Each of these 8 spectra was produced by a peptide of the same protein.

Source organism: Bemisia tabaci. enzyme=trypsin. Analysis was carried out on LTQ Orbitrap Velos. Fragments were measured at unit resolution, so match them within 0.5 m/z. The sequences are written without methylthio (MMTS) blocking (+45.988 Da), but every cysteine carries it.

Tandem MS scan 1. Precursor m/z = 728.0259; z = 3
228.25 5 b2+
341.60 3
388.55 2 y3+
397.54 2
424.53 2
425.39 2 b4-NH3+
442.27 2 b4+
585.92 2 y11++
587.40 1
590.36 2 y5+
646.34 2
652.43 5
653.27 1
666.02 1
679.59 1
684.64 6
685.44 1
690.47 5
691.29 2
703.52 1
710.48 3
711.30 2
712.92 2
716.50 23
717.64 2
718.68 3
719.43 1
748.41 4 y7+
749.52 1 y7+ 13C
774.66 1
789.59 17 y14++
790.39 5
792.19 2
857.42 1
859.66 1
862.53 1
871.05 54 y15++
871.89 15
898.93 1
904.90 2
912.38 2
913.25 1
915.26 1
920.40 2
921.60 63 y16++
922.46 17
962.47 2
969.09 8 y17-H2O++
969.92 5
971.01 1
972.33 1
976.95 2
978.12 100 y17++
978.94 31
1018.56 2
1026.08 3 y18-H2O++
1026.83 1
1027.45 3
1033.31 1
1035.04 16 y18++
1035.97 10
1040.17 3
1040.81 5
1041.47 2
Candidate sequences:
1) INLTYDYEHLGDSASDLKK (99%)

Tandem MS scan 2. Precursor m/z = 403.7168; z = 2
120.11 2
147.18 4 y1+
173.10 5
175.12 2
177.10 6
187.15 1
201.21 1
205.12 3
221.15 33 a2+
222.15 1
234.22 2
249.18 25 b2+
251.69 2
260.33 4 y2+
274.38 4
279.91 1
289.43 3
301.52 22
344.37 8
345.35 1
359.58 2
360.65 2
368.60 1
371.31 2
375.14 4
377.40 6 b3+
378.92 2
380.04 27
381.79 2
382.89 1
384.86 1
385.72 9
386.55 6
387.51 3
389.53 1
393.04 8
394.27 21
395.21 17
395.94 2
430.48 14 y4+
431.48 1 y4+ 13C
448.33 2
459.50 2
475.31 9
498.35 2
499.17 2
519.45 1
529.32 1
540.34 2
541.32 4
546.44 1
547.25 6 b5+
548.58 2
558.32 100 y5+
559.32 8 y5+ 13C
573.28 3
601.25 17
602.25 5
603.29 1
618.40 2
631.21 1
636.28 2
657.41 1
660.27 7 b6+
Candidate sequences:
1) CVQAVLK (99%)

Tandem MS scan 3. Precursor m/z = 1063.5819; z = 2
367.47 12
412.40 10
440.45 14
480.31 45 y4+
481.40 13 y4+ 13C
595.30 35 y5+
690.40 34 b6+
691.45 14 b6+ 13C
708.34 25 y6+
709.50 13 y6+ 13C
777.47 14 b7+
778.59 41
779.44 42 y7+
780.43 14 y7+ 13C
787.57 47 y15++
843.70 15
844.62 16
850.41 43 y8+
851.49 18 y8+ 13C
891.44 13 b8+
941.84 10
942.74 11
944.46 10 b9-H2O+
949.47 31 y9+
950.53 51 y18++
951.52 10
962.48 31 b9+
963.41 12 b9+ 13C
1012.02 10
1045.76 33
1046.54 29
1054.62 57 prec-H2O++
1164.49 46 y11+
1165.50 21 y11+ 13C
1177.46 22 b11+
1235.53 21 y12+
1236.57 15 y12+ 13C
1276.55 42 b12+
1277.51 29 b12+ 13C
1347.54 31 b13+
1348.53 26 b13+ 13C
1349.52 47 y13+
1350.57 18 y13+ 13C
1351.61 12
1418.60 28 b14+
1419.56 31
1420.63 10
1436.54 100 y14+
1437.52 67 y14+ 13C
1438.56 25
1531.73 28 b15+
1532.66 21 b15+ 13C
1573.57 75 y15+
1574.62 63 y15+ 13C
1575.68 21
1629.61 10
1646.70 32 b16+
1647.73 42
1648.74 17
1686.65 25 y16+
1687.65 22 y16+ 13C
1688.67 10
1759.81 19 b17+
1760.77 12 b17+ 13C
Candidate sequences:
1) ILNVLHSNASQVAALDLGYK (99%)

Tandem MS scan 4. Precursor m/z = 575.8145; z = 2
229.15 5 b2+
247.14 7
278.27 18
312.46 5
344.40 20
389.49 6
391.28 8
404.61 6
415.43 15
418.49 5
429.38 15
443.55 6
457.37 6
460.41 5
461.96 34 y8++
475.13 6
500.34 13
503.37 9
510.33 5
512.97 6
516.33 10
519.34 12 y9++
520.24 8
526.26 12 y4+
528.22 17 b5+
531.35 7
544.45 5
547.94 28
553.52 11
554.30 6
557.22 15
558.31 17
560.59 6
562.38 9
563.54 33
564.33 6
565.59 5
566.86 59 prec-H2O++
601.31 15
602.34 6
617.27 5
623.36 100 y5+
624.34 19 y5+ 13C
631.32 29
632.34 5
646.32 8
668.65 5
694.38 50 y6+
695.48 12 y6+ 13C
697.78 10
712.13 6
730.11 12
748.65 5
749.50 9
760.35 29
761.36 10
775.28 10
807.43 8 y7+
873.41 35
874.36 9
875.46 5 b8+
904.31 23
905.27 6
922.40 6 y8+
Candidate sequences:
1) LDDIAPHLTR (99%)

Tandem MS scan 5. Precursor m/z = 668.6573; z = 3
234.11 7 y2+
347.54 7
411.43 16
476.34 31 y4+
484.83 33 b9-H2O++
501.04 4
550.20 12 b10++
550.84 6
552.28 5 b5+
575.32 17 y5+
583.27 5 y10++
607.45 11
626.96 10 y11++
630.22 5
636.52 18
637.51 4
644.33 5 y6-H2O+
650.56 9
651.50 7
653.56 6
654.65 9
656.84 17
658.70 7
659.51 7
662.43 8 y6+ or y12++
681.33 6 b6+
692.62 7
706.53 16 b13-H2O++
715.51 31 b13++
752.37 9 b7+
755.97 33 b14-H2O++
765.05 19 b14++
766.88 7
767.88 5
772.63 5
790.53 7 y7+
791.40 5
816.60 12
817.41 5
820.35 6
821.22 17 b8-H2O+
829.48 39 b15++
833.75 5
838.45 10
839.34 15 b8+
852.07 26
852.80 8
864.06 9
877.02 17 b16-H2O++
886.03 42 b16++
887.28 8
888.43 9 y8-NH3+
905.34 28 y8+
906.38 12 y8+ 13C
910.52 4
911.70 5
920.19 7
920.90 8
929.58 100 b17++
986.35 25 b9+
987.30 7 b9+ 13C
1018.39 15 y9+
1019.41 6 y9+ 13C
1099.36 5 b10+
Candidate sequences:
1) HGEVEEASFLDQSVELSK (99%)

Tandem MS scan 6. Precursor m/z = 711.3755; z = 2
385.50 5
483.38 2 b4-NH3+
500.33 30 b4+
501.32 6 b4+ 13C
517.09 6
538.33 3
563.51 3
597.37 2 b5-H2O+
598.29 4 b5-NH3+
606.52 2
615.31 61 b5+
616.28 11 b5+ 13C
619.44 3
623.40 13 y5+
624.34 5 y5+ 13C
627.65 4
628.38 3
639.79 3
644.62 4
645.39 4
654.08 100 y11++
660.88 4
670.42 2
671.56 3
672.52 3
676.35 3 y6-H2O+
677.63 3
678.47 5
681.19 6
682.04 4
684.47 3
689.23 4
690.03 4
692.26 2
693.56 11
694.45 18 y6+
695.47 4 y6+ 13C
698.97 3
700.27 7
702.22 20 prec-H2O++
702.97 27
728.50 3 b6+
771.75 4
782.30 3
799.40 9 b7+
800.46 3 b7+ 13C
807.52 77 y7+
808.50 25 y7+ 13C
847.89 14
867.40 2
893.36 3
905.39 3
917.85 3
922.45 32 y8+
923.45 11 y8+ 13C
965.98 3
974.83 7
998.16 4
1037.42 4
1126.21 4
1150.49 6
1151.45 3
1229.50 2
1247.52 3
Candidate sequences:
1) DRLDDIAPHLTR (99%)

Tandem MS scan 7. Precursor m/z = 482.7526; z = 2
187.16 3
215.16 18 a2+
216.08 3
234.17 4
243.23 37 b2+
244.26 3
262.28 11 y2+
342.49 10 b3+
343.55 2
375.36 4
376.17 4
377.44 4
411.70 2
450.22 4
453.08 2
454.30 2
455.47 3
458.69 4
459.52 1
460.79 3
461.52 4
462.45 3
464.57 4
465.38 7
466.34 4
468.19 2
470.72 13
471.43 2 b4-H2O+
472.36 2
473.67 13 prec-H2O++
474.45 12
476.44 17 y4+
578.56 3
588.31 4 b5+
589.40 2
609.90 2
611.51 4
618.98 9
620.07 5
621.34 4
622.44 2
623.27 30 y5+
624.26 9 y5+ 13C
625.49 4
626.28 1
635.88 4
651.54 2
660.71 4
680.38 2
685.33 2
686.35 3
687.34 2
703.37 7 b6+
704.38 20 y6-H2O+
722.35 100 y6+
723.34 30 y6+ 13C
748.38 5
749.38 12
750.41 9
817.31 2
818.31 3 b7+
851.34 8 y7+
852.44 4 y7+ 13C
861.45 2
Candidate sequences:
1) IEVFVDDK (99%)

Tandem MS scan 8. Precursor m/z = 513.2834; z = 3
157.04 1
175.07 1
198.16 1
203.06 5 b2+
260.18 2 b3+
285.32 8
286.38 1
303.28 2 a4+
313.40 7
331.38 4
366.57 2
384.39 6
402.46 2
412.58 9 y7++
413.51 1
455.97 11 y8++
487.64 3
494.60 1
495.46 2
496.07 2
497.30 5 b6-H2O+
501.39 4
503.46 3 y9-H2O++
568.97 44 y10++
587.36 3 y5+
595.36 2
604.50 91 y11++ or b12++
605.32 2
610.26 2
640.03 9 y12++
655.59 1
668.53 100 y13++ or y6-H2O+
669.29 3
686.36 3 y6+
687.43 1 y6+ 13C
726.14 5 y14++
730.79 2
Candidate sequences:
1) SDGAAILSHVQQLAK (99%)

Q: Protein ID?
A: NADH-ubiquinone oxidoreductase 75 kDa subunit, mitochondrial (BEMITA_LOCUS10417, A0A9P0AHB5).

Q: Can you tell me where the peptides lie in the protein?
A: IEVFVDDK (33-40), INLTYDYEHLGDSASDLKK (441-459), SDGAAILSHVQQLAK (489-503), ILNVLHSNASQVAALDLGYK (515-534), DRLDDIAPHLTR (647-658), LDDIAPHLTR (649-658), HGEVEEASFLDQSVELSK (659-676), CVQAVLK (713-719).

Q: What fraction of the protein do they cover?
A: Out of 730 residues, 99; that is 14%.